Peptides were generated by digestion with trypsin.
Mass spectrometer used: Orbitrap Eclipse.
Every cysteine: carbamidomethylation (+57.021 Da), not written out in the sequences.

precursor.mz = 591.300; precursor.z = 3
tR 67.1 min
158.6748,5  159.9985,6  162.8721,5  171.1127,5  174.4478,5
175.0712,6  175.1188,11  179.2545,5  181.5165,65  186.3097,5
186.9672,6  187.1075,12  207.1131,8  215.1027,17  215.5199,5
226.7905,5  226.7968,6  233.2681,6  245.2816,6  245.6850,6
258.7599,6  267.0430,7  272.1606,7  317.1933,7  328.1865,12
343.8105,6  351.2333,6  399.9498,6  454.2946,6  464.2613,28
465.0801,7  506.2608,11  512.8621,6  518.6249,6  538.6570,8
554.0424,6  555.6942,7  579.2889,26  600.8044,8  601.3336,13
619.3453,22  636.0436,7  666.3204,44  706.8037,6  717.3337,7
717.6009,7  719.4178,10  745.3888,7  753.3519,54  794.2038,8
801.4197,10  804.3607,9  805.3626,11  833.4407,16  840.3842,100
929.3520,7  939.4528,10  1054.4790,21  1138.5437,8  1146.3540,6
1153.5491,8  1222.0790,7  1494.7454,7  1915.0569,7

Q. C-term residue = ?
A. The residue is arginine (R).

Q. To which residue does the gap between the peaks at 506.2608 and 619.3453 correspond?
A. It works out to 113.0845, which fits leucine or isoleucine (L/I) (residue mass 113.0841).

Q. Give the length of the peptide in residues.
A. A total of 17 residues.

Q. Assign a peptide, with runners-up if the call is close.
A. FSSALLVDVSSSDFAAR
Chance of being right: 99%

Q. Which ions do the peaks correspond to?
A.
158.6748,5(unknown)  159.9985,6(unknown)  162.8721,5(unknown)  171.1127,5(unknown)  174.4478,5(unknown)
175.0712,6(internal-SS)  175.1188,11(y(1))  179.2545,5(unknown)  181.5165,65(unknown)  186.3097,5(unknown)
186.9672,6(unknown)  187.1075,12(internal-VS)  207.1131,8(a(2))  215.1027,17(internal-VD)  215.5199,5(unknown)
226.7905,5(unknown)  226.7968,6(unknown)  233.2681,6(unknown)  245.2816,6(unknown)  245.6850,6(unknown)
258.7599,6(unknown)  267.0430,7(unknown)  272.1606,7(internal-SAL)  317.1933,7(y(3))  328.1865,12(internal-LVD)
343.8105,6(unknown)  351.2333,6(unknown)  399.9498,6(unknown)  454.2946,6(unknown)  464.2613,28(y(4))
465.0801,7(unknown)  506.2608,11(b(5))  512.8621,6(unknown)  518.6249,6(unknown)  538.6570,8(unknown)
554.0424,6(unknown)  555.6942,7(unknown)  579.2889,26(y(5))  600.8044,8(unknown)  601.3336,13(b(6)-H2O)
619.3453,22(b(6))  636.0436,7(unknown)  666.3204,44(y(6))  706.8037,6(unknown)  717.3337,7(unknown)
717.6009,7(unknown)  719.4178,10(unknown)  745.3888,7(unknown)  753.3519,54(y(7))  794.2038,8(unknown)
801.4197,10(unknown)  804.3607,9(unknown)  805.3626,11(unknown)  833.4407,16(b(8))  840.3842,100(y(8))
929.3520,7(unknown)  939.4528,10(y(9))  1054.4790,21(y(10))  1138.5437,8(unknown)  1146.3540,6(unknown)
1153.5491,8(y(11))  1222.0790,7(unknown)  1494.7454,7(unknown)  1915.0569,7(unknown)

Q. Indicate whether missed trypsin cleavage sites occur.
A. Missed cleavages: none.